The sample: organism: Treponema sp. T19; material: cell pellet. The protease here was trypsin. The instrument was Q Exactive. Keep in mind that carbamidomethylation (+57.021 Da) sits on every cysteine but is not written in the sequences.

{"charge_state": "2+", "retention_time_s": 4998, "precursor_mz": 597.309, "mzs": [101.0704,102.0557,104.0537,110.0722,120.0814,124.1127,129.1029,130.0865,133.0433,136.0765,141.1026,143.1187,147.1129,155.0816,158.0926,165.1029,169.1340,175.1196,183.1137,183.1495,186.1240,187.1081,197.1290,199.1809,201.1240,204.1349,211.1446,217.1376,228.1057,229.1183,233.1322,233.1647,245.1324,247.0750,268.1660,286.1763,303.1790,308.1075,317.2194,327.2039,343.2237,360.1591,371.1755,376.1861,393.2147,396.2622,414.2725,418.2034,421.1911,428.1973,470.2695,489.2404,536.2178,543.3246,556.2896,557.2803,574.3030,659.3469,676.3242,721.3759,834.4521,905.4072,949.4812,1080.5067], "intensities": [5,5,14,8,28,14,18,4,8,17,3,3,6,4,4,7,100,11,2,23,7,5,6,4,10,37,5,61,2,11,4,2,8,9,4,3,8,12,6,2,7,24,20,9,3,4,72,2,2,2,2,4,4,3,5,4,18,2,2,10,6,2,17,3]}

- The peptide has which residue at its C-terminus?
  Lysine, symbol K.

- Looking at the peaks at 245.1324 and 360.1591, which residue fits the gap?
  Spacing 115.0267 -> aspartate (D), residue mass 115.0269.

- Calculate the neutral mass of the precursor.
  M = (m/z − 1.00728) × 2 = 1192.603 Da.

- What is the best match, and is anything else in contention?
  * IMDLFCPIGK (confidence 99%)

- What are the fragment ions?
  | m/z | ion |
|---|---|
| 414.2725 | y4+ |
| 217.1376 | a2+ |
| 204.1349 | y2+ |
| 120.0814 | immonium F |
| 360.1591 | b3+ |
| 183.1495 | int(PI-CO) |
| 371.1755 | int(CPI) |
| 574.3030 | y5+ |
| 129.1029 | y1-H2O+ |
| 949.4812 | y8+ |
| 104.0537 | immonium M |
| 308.1075 | int(FC) |
| 229.1183 | int(DL) |
| 721.3759 | y6+ |
| 201.1240 | int(DL-CO) |
| 247.0750 | int(MD) |
| 376.1861 | int(DLF) |
| 133.0433 | immonium C(cam) |
| 245.1324 | b2+ |
| 186.1240 | y2-H2O+ |
| 147.1129 | y1+ |
| 317.2194 | y3+ |
| 834.4521 | y7+ |
| 211.1446 | int(PI) |
| 187.1081 | y2-NH3+ |
| 268.1660 | int(PIG) |
| 396.2622 | y4-H2O+ |
| 536.2178 | int(DLFC) |
| 557.2803 | y5-NH3+ |
| 130.0865 | y1-NH3+ |
| 421.1911 | int(LFC) |
| 428.1973 | int(CPIG) |

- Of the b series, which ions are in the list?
  b2 and b3.

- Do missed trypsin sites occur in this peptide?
  No missed sites.

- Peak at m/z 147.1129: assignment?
  The ion observed at m/z 147.1129 is y1+. It represents the last residue (K), charge 1+.

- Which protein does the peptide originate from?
  Transcription termination factor Rho (rho, A0AA87NL78, Treponema medium), residues 284 to 293.